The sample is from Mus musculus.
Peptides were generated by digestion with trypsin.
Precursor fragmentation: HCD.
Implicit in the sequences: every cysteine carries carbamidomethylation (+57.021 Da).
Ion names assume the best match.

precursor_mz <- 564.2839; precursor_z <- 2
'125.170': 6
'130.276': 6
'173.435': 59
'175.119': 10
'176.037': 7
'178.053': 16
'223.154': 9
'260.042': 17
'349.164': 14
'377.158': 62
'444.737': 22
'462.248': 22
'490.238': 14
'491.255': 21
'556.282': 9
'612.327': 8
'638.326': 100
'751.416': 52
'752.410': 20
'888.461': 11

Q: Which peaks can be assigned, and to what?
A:
175.119 y1
349.164 a3
377.158 b3
444.737 y7 2+
462.248 a4
490.238 b4
491.255 y4
638.326 y5
751.416 y6
888.461 y7

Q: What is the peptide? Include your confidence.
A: [Gln->pyro-Glu]-QQHIFNTTR
Probability correct: 0.99